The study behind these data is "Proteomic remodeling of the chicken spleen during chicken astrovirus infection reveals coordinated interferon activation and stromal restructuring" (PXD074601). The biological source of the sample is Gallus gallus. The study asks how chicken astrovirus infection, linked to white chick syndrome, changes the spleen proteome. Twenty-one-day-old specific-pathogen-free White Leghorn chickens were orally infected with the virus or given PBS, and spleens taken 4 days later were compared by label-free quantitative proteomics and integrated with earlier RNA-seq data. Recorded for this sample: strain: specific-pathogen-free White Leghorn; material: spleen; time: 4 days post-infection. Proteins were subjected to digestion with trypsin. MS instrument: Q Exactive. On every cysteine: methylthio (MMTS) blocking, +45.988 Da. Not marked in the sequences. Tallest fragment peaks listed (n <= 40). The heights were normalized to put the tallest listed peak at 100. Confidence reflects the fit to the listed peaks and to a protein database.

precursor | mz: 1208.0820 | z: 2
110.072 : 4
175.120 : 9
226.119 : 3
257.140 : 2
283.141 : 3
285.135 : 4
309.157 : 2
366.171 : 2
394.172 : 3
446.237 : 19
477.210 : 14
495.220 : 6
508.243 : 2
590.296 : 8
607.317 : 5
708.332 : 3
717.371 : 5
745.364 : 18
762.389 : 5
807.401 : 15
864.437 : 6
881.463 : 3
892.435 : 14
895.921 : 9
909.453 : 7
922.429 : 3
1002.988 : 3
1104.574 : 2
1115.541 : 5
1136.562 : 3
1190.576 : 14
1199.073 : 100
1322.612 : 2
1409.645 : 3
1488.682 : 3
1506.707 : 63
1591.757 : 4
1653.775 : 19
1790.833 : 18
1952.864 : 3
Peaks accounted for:
m/z 175.120: y1 +R
m/z 446.237: y4 +AAE
m/z 708.332: y6 +FD
m/z 807.401: y7 +V
m/z 922.429: y8 +D
m/z 1136.562: y10 +TL
m/z 1322.612: y12 +GE
m/z 1409.645: y13 +S
m/z 1506.707: y14 +P
m/z 1653.775: y15 +F
m/z 1790.833: y16 +H
m/z 895.921: y16^2
m/z 1002.988: y18^2 +TI
m/z 1115.541: y20^2 +PQ
m/z 283.141: b3 +QGP
m/z 762.389: b7
m/z 909.453: b8 +F
m/z 1488.682: y14-18
m/z 394.172: b4-17
m/z 495.220: b5-17
m/z 607.317: b6-18
m/z 745.364: b7-17
m/z 892.435: b8-17
m/z 1591.757: b15-17
m/z 881.463: a8
m/z 1199.073: precursor-18^2
m/z 226.119: internal-PQ
m/z 257.140: internal-HF-28
m/z 285.135: internal-HF
m/z 110.072: immonium H
First choice: QGPQTIHFPSGETLDVFDAAER
Estimated confidence: confident
Formula: C106H159N29O36 | Calculated mass: 2414.1503 Da | Mass error: -0.3 ppm | Intensity explained: 86% | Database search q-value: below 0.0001 | Neutral mass: 2414.149 Da | Order not fixed by the main ion series: Q1-G2, T5-I6, G11-E12, T13-L14, F17-D18, A19-E21